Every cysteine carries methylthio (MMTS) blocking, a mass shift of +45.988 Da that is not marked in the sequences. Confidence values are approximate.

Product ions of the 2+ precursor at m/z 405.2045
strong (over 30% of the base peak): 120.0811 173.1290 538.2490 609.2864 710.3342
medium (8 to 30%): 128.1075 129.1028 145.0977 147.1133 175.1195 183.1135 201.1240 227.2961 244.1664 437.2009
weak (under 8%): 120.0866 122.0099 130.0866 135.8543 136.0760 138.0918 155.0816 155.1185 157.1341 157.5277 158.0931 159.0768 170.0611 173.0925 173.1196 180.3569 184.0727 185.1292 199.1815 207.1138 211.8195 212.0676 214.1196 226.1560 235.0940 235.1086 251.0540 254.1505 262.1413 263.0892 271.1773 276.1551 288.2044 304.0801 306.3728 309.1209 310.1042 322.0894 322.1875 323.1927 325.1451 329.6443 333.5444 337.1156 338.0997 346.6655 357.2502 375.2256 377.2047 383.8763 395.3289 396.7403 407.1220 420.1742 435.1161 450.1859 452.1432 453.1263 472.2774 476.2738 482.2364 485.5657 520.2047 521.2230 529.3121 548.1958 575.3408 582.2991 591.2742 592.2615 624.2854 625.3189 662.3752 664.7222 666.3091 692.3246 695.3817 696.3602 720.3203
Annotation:
int. TA-CO: 145.10
int. TA-H2O: 155.08
y1-NH3: 158.09
int. TA: 173.09
a2: 173.13
y1: 175.12
b2-H2O: 183.11
b2: 201.12
int. CI-CO: 235.09
a3: 244.17
int. TC: 251.05
b3-H2O: 254.15
int. CI: 263.09
y2-NH3: 271.18
y2: 288.20
int. ATC-H2O: 304.08
int. ATC: 322.09
y6-H2O²⁺: 346.67
y3-NH3: 420.17
y3: 437.20
y4-NH3: 521.22
y4: 538.25
y5-H2O: 591.27
y5-NH3: 592.26
y5: 609.29
y6-H2O: 692.32
y6: 710.33
Proposed peptide: VTATCIR
P(correct): 99%
Elemental formula: C32H60N10O10S2
Theoretical neutral mass: 808.3935 Da
Mass error: +1.1 ppm
Precursor neutral mass: 808.394 Da

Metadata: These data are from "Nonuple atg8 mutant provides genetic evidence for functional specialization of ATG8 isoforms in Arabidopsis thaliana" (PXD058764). Organism of origin: Arabidopsis thaliana. Recorded for this sample: strain: Col-0; material: seedlings, 7-day-old; extract: streptavidin pull-down of biotinylated proteins, on-bead trypsin digest. The peptides result from digestion with trypsin. Mass spectrometer: Orbitrap Exploris 480. Fragmentation method: HCD.